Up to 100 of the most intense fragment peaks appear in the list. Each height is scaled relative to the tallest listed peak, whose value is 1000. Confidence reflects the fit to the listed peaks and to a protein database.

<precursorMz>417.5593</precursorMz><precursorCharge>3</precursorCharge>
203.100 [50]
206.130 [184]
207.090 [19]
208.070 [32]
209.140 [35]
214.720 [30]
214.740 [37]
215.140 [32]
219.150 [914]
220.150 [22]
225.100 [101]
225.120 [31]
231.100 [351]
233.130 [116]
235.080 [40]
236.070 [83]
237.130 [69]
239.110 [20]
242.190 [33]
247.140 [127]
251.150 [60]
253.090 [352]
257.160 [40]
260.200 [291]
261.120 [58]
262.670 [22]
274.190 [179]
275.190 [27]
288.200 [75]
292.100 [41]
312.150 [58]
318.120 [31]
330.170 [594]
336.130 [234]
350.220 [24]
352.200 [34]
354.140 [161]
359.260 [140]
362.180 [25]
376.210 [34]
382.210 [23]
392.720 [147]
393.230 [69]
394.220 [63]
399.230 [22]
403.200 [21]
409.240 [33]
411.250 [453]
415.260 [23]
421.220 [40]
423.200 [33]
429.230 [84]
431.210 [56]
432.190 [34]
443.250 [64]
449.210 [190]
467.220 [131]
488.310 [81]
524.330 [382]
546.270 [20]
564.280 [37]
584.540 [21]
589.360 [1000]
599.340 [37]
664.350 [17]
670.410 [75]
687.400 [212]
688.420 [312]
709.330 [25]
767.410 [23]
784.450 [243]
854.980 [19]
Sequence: DHTIPYLHVR (99%)
PTMs: none | Chemical formula: C57H87N17O15 | Theoretical neutral mass: 1249.6568 Da | Precursor error: -0.5 ppm | Explained intensity: 37% | Backbone bonds with an ion: 7 of 9 | Taxon: Rattus norvegicus | Observed mass: 1249.656 Da | Termini: one end was not made by the enzyme | Order not fixed by the main ion series: D1-H2, V9-R10
Annotation: 206.13 -> y3^2+; 225.10 -> a2; 235.08 -> b2-H2O; 253.09 -> b2; 257.16 -> y2-NH3; 262.67 -> y4^2+; 274.19 -> y2; 336.13 -> b3-H2O; 350.22 -> internal-LHV; 352.20 -> internal-HTI; 354.14 -> b3; 392.72 -> y6^2+; 394.22 -> y3-NH3; 411.25 -> y3; 449.21 -> b4-H2O; 467.22 -> b4; 524.33 -> y4; 546.27 -> b5-H2O; 564.28 -> b5; 687.40 -> y5; 709.33 -> b6-H2O; 767.41 -> y6-NH3; 784.45 -> y6

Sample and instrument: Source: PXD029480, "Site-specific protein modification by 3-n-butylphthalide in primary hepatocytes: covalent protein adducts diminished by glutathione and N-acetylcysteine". Organism: Rattus norvegicus. The proteins underwent trypsin digestion. Source instrument: Q Exactive HF-X.